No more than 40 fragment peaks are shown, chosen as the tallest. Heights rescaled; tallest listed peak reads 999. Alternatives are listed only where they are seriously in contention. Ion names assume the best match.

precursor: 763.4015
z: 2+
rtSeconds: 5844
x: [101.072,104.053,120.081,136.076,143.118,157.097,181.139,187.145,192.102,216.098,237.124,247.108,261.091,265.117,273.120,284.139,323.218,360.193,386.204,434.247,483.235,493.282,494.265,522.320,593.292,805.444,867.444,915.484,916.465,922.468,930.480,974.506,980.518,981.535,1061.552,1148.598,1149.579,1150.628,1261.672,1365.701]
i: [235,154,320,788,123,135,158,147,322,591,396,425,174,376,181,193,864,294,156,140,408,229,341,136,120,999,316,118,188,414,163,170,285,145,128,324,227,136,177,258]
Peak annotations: {"323.22": "y3 +PAK(+8.01)", "522.32": "y5 +AQ", "805.44": "y7 +PW", "1061.55": "y9 +QQ", "1148.60": "y10 +S", "1261.67": "y11 +L", "265.12": "b2 +YT", "593.29": "b5 +LSQ", "434.25": "y4-NH3", "916.47": "y8-NH3", "247.11": "b2-H2O", "360.19": "b3-H2O", "237.12": "a2", "216.10": "internal-SQ", "284.14": "internal-PW", "483.24": "internal-QPWA", "101.07": "imm(Q)", "136.08": "imm(Y)"}
Plausible peptides: {"YTLSQQPWAQPAK(+8.01)": "secure, 99%"}
Modifications: a heavy SILAC label on K13
Calculated monoisotopic mass: 1524.7816 Da
Precursor error: +4.5 ppm
Share of listed intensity explained: 59%
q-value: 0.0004
From protein: Conserved oligomeric Golgi complex subunit 3 (COG3, Q96JB2)
Neutral mass: 1524.788 Da
Order not fixed by the main ion series: Y1-T2, P7-W8, A9-Q10, P11-K13

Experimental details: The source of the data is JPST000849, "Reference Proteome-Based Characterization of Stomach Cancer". Organism: Homo sapiens. Sample conditions: strain: SNU-5; material: cells; health: stomach cancer; fraction: fraction 7. Protease: trypsin. Spectra from Q Exactive, fragmentation method HCD.